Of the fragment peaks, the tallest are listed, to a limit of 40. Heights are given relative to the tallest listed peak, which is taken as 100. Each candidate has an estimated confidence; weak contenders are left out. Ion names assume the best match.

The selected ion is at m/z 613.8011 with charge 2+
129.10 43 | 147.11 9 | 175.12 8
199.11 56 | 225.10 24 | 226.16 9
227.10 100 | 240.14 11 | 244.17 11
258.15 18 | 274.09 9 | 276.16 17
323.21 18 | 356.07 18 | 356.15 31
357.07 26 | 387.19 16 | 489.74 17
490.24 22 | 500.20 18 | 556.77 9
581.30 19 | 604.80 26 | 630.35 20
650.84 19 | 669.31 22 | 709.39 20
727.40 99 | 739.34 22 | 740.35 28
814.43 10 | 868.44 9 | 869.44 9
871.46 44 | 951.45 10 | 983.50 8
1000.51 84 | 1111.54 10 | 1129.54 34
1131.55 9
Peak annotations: 129.10 y1-H2O, 147.11 y1, 199.11 a2, 226.16 int PK, 227.10 b2, 258.15 y2-H2O, 276.16 y2, 323.21 int PPK, 356.15 b3, 387.19 y3-H2O, 500.20 b5, 581.30 int PPKEE, 604.80 p-H2O^2, 630.35 y5, 709.39 y6-H2O, 727.40 y6, 814.43 y7, 871.46 y8, 951.45 b9, 1000.51 y9, 1111.54 y10-H2O, 1129.54 y10
Match: PEEGSPPKEEK [very strong]
Modifications: none
Calculated mass: 1225.5826 Da

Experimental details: Species: Homo sapiens. Fragmentation by HCD.